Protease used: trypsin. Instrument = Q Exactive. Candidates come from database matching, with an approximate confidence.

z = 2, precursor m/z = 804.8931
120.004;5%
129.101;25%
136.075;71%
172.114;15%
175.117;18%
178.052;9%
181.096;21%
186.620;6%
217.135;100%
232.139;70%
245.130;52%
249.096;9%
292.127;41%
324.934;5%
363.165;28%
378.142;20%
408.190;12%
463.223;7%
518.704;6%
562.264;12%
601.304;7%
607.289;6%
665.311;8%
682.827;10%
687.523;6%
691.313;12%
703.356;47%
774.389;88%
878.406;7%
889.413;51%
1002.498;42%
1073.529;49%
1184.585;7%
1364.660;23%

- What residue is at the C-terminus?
  Arginine (R).

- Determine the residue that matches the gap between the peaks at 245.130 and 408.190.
  It works out to 163.060, which fits tyrosine (Y) (residue mass 163.063).

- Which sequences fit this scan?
  * MIYQALDAPMKDGR (confidence 99%)

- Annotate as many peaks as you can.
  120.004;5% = ?
129.101;25% = ?
136.075;71% = immonium Y
172.114;15% = ?
175.117;18% = y1
178.052;9% = ?
181.096;21% = ?
186.620;6% = ?
217.135;100% = a2
232.139;70% = y2
245.130;52% = b2
249.096;9% = ?
292.127;41% = int. YQ
324.934;5% = ?
363.165;28% = int. YQA
378.142;20% = ?
408.190;12% = b3
463.223;7% = ?
518.704;6% = ?
562.264;12% = ?
601.304;7% = y11++
607.289;6% = b5
665.311;8% = ?
682.827;10% = y12++
687.523;6% = ?
691.313;12% = ?
703.356;47% = y6
774.389;88% = y7
878.406;7% = ?
889.413;51% = y8
1002.498;42% = y9
1073.529;49% = y10
1184.585;7% = y11-NH3
1364.660;23% = y12

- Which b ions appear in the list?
  b2, b3 and b5.

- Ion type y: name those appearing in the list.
  y1, y2, y6, y7, y8, y9, y10, y11 and y12.